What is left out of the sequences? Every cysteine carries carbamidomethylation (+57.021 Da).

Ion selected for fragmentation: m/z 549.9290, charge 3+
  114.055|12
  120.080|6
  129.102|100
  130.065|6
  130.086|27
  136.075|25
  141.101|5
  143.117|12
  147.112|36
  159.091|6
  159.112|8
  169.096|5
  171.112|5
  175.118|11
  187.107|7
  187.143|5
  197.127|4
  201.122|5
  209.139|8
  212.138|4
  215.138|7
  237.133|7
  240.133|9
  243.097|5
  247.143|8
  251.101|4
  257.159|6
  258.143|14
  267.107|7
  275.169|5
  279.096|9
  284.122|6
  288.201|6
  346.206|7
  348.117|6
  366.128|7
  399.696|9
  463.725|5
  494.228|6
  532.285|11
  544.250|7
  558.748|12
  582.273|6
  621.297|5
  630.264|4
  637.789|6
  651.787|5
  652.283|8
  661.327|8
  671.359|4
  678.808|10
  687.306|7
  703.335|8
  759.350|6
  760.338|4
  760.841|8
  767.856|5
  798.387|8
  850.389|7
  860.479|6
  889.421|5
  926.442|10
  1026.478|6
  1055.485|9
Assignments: y1-H2O at 129.102, y1-NH3 at 130.086, imm Y at 136.075, y1 at 147.112, imm W at 159.091, internal-SV-CO at 159.112, internal-SV-H2O at 169.096, internal-SV at 187.107, internal-YD-CO at 251.101, y2-H2O at 257.159, y2-NH3 at 258.143, internal-HE at 267.107, y2 at 275.169, internal-YD at 279.096, y3 at 346.206, internal-YDS-H2O at 348.117, internal-YDS at 366.128, y6^2 at 399.696, y8^2 at 463.725, y4 at 532.285, p-NH3^3 at 544.250, b10^2 at 558.748, y11^2 at 621.297, b11^2 at 651.787, b11^2+i at 652.283, y5 at 661.327, y12^2 at 678.808, b12^2 at 687.306, y13^2 at 760.338, y13^2+i at 760.841, y6 at 798.387, b8 at 850.389, y8 at 926.442, y9 at 1055.485
Call: KYDSVEGAHEWAQK 99%
Elemental formula: C73H106N20O24 | Calculated mass: 1646.7689 Da | Mass error: -2.3 ppm | Matched intensity: 68% | Cleavages seen: 11 of 13 | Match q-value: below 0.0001 | Neutral mass: 1646.765 Da | Residues the ladder does not order: S4-V5, G7-A8

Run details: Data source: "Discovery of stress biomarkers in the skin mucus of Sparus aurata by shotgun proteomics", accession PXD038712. Sample origin: Sparus aurata. Sample conditions: material: skin mucus; treatment: hypoxia. Peptides were produced with trypsin as the protease. Which instrument? Q Exactive.